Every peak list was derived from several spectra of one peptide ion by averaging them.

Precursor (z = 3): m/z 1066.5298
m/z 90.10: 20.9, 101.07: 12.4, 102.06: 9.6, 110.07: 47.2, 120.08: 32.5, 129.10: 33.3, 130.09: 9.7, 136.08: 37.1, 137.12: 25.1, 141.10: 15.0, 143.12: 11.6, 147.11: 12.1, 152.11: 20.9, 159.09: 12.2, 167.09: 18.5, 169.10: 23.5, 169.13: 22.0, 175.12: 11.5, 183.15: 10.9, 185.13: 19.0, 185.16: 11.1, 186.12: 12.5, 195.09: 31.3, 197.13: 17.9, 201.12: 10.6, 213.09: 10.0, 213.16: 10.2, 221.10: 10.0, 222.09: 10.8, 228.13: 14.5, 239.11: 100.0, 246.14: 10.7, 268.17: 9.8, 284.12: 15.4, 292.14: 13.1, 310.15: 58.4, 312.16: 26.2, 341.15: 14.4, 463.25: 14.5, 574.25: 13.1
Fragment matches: {"101.07": "imm Q", "102.06": "imm E", "110.07": "imm H", "120.08": "imm F", "129.10": "y1-18", "130.09": "y1-17", "136.08": "imm Y", "141.10": "int. AP-28", "147.11": "y1", "169.10": "int. AP", "169.13": "int. PV-28", "186.12": "y3-18^2+", "197.13": "int. PV", "221.10": "b2-18", "228.13": "int. IN", "239.11": "b2", "268.17": "int. APV", "292.14": "b3-18", "310.15": "b3", "312.16": "int. PVD", "574.25": "int. PVDFD"}
Match: THAPVDFDTAVASTITSHDAGYINK[+68.0262]QLEK - about even; or THAPVDFDTAVASTITSHDAGYINKQLEK[+68.0262] - less likely

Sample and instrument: Derived from Escherichia coli. Fragmentation method: HCD.